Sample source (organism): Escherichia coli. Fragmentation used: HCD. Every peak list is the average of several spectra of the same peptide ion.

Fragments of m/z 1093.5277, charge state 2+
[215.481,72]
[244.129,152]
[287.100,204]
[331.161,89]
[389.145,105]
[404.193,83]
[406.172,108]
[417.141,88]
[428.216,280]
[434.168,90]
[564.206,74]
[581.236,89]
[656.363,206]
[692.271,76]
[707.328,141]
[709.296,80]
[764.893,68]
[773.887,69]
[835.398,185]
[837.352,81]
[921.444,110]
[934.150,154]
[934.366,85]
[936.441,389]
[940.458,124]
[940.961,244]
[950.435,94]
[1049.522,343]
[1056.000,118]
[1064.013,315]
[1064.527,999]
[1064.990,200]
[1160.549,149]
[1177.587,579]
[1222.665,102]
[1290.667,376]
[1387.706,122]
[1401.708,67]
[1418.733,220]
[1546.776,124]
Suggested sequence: GNDFFQQIQLTQC[Carbamidomethyl]TRCVK [90%]
Modified residues: carbamidomethylation on C13
Elemental formula: C93H148N28O29S2
Protein: Fumarate hydratase class I, aerobic (fumA, P0AC33)
Location: 531-548
Protein's organism: Escherichia coli
Interpreted peaks: b3 at 287.100, a4 at 406.172, b4-17 at 417.141, b4 at 434.168, b5-17 at 564.206, b5 at 581.236, b6-17 at 692.271, b6 at 709.296, b7 at 837.352, b8 at 950.435, y17-18^2 at 1056.000